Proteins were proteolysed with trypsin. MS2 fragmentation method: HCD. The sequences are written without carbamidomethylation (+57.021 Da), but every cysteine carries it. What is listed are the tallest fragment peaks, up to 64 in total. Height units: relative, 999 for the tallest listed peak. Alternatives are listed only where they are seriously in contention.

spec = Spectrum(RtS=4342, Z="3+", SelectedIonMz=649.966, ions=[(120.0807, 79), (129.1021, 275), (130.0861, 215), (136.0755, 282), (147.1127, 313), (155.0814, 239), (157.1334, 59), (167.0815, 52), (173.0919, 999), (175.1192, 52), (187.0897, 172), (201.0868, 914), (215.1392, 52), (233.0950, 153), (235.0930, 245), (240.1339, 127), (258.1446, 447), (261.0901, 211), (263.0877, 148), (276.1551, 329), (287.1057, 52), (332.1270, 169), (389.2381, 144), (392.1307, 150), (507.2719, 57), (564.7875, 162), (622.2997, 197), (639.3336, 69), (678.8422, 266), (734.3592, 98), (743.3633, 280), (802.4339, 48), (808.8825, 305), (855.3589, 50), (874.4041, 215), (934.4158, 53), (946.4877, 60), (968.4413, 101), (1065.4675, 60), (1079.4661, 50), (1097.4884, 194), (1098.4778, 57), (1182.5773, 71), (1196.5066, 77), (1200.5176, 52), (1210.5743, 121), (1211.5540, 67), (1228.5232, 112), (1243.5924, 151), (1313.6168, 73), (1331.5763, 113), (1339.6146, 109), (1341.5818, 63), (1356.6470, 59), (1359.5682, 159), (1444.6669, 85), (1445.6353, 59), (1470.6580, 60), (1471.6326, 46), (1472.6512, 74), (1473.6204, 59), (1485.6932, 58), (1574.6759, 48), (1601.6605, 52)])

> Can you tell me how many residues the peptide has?
It has 16 residues.

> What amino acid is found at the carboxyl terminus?
K, that is, lysine.

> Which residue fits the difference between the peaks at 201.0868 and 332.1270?
Gap: 131.0402 | Match: methionine (M) | Residue mass: 131.0405

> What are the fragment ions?
147.1127: y1 +K, 276.1551: y2 +E, 389.2381: y3 +I, 639.3336: y5 +SY, 507.2719: y8++ +RFA, 564.7875: y9++ +D, 1243.5924: y10 +N[+0.9840], 622.2997: y10++, 678.8422: y11++ +L, 743.3633: y12++ +E, 808.8825: y13++ +M, 874.4041: y14++ +M, 201.0868: b2 +AE, 332.1270: b3 +M, 129.1021: y1-H2O, 130.0861: y1-NH3, 258.1446: y2-H2O, 734.3592: y12-H2O++, 173.0919: a2, 233.0950: int. EM-CO, 235.0930: int. MM-CO, 261.0901: int. EM, 263.0877: int. MM, 392.1307: int. EMM, 120.0807: imm(F), 136.0755: imm(Y)

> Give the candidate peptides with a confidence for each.
AEMMELN[+0.9840]DRFASYIEK
Confidence: 99%